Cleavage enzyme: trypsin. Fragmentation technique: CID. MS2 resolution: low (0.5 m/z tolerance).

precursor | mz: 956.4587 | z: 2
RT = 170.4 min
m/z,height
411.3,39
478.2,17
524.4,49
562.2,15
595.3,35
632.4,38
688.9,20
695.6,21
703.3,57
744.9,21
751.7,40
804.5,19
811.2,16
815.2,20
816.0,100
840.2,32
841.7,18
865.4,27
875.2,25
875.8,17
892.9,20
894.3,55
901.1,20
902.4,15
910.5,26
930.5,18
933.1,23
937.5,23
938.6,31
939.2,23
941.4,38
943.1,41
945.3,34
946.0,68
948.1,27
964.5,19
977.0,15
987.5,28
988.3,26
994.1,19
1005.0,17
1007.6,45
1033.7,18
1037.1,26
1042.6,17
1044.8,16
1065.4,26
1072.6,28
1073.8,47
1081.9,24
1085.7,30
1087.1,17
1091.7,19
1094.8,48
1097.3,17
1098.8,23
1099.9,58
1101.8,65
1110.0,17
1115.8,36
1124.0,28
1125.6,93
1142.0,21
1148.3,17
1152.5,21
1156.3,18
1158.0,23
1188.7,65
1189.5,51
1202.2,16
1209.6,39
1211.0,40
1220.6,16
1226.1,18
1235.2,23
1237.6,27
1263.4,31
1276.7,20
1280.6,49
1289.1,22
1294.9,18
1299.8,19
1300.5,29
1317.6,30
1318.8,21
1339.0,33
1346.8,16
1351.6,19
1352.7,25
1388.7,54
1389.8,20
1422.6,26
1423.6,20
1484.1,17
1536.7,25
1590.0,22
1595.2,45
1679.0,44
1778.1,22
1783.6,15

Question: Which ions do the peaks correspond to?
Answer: 632.4 [y(7)]; 703.3 [y(8)]; 987.5 [y(10)]; 1101.8 [y(11)]; 1188.7 [y(12)]; 1317.6 [y(13)]; 1388.7 [y(14)]; 751.7 [y(15)^2]; 816.0 [y(16)^2]; 901.1 [y(18)^2]; 411.3 [b(4)]; 524.4 [b(5)]; 595.3 [b(6)]; 1072.6 [b(10)]; 1209.6 [b(11)]; 1280.6 [b(12)]; 1351.6 [b(13)]; 1422.6 [b(14)]; 1536.7 [b(15)]; 840.2 [b(17)^2]; 1318.8 [y(13) 13C]; 1389.8 [y(14) 13C]; 1423.6 [b(14) 13C]

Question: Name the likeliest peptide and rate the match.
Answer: [Gln->pyro-Glu]-QAVELAESNFHAAANAASK
Chance of being right: 99%

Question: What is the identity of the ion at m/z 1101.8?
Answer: The ion observed at m/z 1101.8 is y(11). It represents the last 11 residues (NFHAAANAASK), charge 1+.

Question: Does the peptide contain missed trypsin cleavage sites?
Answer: None present.

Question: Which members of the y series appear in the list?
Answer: y7, y8, y10, y11, y12, y13, y14, y15, y16 and y18.